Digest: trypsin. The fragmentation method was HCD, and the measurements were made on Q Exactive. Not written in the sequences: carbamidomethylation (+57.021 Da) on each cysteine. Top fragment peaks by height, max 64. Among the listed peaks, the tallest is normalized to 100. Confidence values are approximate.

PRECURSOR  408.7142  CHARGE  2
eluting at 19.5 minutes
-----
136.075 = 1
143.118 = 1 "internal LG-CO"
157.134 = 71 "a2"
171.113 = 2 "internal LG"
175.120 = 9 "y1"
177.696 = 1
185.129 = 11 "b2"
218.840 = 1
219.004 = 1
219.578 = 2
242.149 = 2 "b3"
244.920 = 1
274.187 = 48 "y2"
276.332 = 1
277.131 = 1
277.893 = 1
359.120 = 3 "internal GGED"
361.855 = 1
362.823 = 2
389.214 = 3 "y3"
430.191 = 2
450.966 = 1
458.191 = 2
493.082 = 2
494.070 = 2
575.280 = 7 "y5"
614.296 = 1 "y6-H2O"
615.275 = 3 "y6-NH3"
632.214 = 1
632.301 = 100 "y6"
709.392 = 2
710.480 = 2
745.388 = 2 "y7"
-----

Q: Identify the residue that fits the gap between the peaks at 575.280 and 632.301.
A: A difference of 57.021 is observed; it matches glycine (G), residue mass 57.021.

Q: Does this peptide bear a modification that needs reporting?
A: No modification to report.

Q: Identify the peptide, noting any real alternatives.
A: ALGGEDVR
Estimated probability: 0.85

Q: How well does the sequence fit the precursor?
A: With a calculated m/z of 408.7141, the error comes to +0.1 ppm.

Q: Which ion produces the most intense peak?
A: The m/z 632.301 peak is y6, meaning the last 6 residues (GGEDVR), charge 1+.

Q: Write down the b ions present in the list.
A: b2 and b3.

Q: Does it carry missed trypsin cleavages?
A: None.